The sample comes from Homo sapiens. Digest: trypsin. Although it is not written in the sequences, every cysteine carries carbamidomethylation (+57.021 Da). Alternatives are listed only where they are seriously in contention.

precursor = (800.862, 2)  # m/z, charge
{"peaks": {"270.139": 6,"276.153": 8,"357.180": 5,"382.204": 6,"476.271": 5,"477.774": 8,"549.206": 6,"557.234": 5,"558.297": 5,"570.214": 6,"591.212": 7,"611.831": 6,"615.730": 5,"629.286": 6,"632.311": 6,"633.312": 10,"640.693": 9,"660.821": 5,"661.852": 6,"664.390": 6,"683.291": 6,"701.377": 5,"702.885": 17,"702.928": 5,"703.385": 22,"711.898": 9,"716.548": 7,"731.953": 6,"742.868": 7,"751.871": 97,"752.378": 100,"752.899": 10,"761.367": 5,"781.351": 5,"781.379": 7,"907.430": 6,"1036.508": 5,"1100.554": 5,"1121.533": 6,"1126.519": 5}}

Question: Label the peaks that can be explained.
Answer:
- 276.153: y2 +EK
- 476.271: y4 +SL
- 701.377: y6 +PQ
- 477.774: y8(2+) +PR
- 1121.533: y9 +S[+79.9663]
- 632.311: y11(2+) +AA
- 660.821: y12(2+) +G
- 611.831: y12-H3PO4(2+)
- 382.204: b5-H3PO4
- 549.206: b6-H3PO4
- 751.871: precursor-H3PO4(2+)
- 752.378: precursor-H3PO4(2+) isotope

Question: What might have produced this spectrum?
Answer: S[+79.9663]IGAAS[+79.9663]PRPQSLEK (confidence 0.98)

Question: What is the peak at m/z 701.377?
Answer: At m/z 701.377 the ion is y6, which denotes the last 6 residues (PQSLEK), charge 1+.

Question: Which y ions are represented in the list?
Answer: y2, y4, y6, y8, y9, y11 and y12.

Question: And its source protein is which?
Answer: Histone-lysine N-methyltransferase, H3 lysine-36 specific (NSD1, Q96L73), residues 2364 to 2377.

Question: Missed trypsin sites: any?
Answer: It has none.